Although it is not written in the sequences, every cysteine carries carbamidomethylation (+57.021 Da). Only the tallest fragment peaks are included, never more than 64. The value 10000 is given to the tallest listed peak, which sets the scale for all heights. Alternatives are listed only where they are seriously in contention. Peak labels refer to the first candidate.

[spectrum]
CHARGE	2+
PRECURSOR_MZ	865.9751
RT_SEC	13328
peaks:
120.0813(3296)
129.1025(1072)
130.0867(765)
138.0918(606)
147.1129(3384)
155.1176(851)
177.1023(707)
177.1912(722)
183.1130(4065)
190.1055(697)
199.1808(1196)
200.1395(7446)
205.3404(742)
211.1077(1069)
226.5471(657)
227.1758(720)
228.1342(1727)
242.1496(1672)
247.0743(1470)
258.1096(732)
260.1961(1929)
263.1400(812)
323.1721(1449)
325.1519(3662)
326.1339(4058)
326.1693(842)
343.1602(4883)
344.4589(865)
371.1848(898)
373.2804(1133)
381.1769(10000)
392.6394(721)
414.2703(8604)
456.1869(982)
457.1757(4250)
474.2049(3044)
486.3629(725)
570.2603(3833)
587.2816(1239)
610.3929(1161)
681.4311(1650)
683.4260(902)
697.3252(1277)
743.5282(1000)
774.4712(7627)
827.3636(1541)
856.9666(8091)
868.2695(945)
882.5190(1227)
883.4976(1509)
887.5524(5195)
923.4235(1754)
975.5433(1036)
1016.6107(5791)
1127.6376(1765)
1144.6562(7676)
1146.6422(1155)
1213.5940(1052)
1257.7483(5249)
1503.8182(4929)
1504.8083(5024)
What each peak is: 147.1129 (y1 +K), 260.1961 (y2 +I), 373.2804 (y3 +L), 486.3629 (y4 +L), 774.4712 (y7 +SNS), 887.5524 (y8 +I), 1016.6107 (y9 +E), 1144.6562 (y10 +Q), 1257.7483 (y11 +L), 1503.8182 (y13 +DM), 228.1342 (b2 +QV), 343.1602 (b3 +D), 474.2049 (b4 +M), 587.2816 (b5 +L), 129.1025 (y1-H2O), 130.0867 (y1-NH3), 1127.6376 (y10-NH3), 211.1077 (b2-NH3), 325.1519 (b3-H2O), 326.1339 (b3-NH3), 456.1869 (b4-H2O), 457.1757 (b4-NH3), 570.2603 (b5-NH3), 697.3252 (b6-H2O), 827.3636 (b7-NH3), 200.1395 (a2), 856.9666 (precursor-H2O 2+), 199.1808 (LL-CO internal), 227.1758 (LL internal), 242.1496 (LQ internal), 247.0743 (DM internal), 258.1096 (QE internal)
First choice: QVDMLQEISNSLLIK
Probability correct: 99%
Mods: none | Matched intensity: 65% | From protein: Nesprin-2 (SYNE2, Q8WXH0) | Location: 6719-6733 | Neutral mass: 1729.936 Da

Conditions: organism=Homo sapiens. The sample: material: peripheral blood mononuclear cell nuclear extract; treatment: none (nuclear proteome); extract: nuclear extract, FASP digest; method: label-free, SAX fractionation; fraction: SAX pH 4. Fragmented by HCD.